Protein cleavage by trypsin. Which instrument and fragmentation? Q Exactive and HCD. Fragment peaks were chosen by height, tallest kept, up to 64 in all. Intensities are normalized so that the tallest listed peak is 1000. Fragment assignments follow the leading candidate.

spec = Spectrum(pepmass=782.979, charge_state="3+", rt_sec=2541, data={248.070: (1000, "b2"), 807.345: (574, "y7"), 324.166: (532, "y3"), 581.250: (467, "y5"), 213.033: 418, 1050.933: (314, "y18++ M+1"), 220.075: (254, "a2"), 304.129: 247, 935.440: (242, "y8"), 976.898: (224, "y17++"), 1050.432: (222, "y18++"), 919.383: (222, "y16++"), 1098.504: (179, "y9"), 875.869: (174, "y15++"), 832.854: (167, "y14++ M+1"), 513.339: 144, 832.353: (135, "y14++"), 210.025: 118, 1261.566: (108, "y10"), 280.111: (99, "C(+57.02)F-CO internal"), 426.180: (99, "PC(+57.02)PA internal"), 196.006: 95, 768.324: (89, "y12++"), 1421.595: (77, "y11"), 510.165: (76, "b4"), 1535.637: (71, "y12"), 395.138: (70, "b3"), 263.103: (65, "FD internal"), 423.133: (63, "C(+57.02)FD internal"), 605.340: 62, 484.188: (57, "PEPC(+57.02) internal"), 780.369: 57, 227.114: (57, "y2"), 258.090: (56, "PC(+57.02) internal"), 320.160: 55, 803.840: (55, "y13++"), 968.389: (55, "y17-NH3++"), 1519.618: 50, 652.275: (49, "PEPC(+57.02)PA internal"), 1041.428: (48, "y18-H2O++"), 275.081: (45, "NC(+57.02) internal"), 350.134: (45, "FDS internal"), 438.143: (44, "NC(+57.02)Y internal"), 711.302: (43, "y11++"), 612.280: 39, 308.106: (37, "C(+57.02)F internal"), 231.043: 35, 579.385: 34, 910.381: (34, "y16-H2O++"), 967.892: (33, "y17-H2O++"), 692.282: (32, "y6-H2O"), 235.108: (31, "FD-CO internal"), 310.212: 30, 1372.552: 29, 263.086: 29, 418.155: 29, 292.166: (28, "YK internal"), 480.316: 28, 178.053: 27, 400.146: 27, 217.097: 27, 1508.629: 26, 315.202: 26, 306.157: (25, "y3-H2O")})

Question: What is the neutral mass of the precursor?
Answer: 2345.915 Da, found by subtracting 1.00728 from the m/z and multiplying the difference by 3.

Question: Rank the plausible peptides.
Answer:
- SC(+57.02)FDSSGANC(+57.02)YYKPEPC(+57.02)PAH 0.99

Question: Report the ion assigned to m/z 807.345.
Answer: The identity of the m/z 807.345 peak is y7: the last 7 residues (PEPCPAH), charge 1+.

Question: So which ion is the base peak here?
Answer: The ion at m/z 248.070 is b2, corresponding to the first 2 residues (SC), charge 1+.

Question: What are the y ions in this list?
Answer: y2, y3, y5, y7, y8, y9, y10, y11, y12, y13, y14, y15, y16, y17 and y18.

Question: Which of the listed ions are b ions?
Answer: b2, b3 and b4.